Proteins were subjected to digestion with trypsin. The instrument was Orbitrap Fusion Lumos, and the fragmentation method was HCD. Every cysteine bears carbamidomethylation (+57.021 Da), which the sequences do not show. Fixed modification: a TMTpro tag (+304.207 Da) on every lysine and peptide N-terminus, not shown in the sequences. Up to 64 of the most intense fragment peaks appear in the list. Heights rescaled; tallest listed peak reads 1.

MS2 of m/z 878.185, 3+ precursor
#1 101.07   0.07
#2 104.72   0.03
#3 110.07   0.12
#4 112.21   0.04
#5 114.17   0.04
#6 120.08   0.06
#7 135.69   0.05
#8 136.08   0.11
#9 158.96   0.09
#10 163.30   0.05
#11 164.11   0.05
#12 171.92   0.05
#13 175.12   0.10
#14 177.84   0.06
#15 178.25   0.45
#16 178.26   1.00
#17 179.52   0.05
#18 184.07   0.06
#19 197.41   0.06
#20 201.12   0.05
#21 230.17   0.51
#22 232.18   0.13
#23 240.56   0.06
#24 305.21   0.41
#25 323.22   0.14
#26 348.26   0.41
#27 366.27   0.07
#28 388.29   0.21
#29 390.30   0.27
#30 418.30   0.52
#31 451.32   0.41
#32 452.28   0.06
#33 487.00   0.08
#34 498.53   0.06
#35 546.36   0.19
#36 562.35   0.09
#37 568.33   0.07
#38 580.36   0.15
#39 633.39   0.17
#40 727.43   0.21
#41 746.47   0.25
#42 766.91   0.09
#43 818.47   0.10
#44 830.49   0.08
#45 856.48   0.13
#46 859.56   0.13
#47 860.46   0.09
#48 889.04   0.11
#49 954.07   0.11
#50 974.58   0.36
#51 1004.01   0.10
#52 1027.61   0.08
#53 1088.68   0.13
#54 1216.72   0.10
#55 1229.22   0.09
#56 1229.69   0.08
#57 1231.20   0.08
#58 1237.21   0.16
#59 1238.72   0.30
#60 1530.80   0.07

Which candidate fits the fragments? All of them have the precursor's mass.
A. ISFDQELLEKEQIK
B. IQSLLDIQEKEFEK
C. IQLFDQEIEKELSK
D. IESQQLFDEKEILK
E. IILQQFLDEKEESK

Answer: B, IQSLLDIQEKEFEK. Matched ions (b and y): 2 for A, 11 for B, 3 for C, 2 for D and 2 for E.

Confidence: 99%
Marked peaks:
b1	418.30
tag ion	305.21
y1	451.32
b6	974.58
a1	390.30
b4	746.47
y3	727.43
b2	546.36
b3	633.39
y2	580.36
b5	859.56
y4	856.48
b10++	889.04
y2-H2O	562.35
imm(Q)	101.07
imm(F)	120.08